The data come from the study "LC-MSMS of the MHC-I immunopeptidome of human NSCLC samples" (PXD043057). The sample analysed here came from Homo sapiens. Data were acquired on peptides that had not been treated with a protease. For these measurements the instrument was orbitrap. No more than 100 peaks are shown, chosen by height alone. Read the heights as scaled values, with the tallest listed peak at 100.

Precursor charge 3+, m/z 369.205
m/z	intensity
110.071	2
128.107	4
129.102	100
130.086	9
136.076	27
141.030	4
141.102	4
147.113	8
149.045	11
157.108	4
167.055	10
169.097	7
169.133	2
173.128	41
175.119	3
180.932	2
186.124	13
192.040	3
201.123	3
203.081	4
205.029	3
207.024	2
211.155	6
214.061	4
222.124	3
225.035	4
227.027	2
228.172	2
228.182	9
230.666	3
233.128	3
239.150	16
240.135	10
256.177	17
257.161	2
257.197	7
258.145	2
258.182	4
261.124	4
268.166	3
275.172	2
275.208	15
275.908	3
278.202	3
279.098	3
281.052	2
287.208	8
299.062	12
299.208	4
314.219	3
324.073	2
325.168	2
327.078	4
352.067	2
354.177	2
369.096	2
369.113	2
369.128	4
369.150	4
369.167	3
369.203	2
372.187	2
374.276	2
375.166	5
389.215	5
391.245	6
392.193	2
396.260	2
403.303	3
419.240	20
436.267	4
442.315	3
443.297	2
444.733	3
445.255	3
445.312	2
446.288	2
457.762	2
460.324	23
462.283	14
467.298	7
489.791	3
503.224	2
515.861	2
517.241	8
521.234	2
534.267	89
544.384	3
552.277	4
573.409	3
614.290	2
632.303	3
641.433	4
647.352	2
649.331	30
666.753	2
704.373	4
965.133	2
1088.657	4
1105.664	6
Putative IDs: {"SIQKPYNQK": 0.99}
Formula: C49H80N14O15; Backbone bonds with an ion: 6 of 8; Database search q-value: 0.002; Residues the ladder does not order: S1-I2, Q3-K4
Ion assignments: y(1) at 147.11, y(2) at 275.17, y(3) at 389.22, y(4) at 552.28, y(5) at 649.33, y(5) 2+ at 325.17, b(2) at 201.12, y(1)-H2O at 129.10, y(1)-NH3 at 130.09, y(2)-H2O at 257.16, y(2)-NH3 at 258.15, y(3)-NH3 at 372.19, y(5)-NH3 at 632.30, y(7)-NH3 2+ at 444.73, a(2) at 173.13, precursor 3+ at 369.20, imm Y at 136.08
Looks chimeric with: RVYDLGKKK [z=3] - b(2) at 256.18, y(2) at 275.21, y(3) at 403.30, b(3) at 419.24, y(4) at 460.32, b(4) at 534.27, y(5) at 573.41, b(5) at 647.35, b(6) at 704.37